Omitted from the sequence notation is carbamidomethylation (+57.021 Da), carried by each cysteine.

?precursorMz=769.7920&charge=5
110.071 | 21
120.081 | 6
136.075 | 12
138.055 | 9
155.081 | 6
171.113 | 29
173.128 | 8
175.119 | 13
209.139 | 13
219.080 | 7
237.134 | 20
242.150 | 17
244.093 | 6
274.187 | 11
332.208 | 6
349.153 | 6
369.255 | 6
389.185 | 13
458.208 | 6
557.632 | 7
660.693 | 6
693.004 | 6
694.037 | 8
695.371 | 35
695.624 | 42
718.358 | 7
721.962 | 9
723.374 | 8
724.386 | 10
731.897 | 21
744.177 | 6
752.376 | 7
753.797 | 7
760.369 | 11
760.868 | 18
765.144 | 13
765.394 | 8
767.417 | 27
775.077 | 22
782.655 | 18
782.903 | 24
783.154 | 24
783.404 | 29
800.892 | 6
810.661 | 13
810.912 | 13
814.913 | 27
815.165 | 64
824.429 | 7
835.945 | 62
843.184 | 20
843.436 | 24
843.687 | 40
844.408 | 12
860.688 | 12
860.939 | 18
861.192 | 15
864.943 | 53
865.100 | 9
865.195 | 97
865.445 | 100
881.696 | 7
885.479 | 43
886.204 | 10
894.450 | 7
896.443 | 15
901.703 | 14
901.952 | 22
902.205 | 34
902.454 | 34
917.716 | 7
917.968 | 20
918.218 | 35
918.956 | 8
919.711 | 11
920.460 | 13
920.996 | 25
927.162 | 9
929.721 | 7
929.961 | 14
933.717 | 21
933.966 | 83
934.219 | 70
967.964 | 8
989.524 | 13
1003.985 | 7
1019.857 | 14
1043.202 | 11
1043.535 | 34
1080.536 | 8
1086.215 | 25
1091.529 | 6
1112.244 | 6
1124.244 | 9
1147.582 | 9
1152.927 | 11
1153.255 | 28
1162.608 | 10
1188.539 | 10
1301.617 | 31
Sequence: IGAM(+15.99)SLEAYDGRIEPFTHAVHAVRPHQGQIETAAR (very likely)
PTMs: oxidation on M4
Elemental formula: C167H262N52O51S
Precursor mass error: +0.2 ppm
Share of listed intensity explained: 23%
Backbone bonds with an ion: 13 of 34
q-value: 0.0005
Neutral mass: 3843.924 Da
Fragment annotation:
110.07	Imm-H
120.08	Imm-F
136.08	Imm-Y
171.11	b2
175.12	y1
242.15	b3
389.19	b4
458.21	b5-H2O
557.63	y15³⁺
731.90	y13²⁺
767.42	y14²⁺
775.08	y21³⁺
835.95	y15²⁺
885.48	y16²⁺
921.00	y17²⁺
989.52	y18²⁺
1043.20	y28³⁺
1043.54	y28³⁺ 13C
1086.22	y29³⁺
1152.93	y31³⁺
1153.26	y31³⁺ 13C

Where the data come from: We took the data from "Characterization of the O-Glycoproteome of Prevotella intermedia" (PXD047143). Sampled organism(s): Prevotella intermedia ATCC 25611 = DSM 20706. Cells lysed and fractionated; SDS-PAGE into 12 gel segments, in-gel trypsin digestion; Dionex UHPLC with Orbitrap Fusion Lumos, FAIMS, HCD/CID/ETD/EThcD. Experimental condition: strain: ATCC 25611. enzyme=trypsin. The experiment used Orbitrap Fusion Lumos as its mass spectrometer.